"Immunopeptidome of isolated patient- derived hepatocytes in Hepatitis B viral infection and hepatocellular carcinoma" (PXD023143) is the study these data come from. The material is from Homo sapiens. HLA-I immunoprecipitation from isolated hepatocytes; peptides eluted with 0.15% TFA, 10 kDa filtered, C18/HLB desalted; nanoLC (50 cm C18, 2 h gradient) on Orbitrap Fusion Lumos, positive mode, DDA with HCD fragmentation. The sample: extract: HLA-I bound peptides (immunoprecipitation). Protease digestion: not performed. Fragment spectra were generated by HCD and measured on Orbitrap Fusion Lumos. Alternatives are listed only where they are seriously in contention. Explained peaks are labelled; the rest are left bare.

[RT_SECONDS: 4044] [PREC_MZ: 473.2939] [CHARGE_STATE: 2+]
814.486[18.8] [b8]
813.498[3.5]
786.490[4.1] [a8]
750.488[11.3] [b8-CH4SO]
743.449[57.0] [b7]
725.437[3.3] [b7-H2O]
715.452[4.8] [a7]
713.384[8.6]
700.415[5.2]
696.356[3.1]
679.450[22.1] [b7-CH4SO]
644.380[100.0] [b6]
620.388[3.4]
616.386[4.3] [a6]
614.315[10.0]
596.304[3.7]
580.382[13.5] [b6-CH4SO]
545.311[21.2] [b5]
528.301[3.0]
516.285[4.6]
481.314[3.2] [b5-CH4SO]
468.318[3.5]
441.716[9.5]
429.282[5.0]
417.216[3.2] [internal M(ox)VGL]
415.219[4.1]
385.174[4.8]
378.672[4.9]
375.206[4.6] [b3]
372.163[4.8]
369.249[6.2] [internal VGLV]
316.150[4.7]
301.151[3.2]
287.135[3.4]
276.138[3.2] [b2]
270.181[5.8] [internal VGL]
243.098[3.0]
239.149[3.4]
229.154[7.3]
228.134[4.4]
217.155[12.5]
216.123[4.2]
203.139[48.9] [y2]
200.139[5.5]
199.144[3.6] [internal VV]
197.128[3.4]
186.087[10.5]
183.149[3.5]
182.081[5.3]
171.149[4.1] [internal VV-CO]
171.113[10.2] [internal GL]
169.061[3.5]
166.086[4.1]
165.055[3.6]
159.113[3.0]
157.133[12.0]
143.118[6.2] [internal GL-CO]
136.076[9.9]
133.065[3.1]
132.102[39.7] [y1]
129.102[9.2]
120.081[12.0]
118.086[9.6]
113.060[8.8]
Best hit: KM(ox)VGLVVAI
Reliability: 99%
Modified residues: oxidation on M2
Formula: C43H80N10O11S
Precursor error: +0.4 ppm
Explained intensity: 63%
Bonds covered: 6 of 8
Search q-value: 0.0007
Protein: Pseudouridylate synthase 1 homolog (PUS1, Q9Y606)
Protein positions: 296-304
Protein's organism: Homo sapiens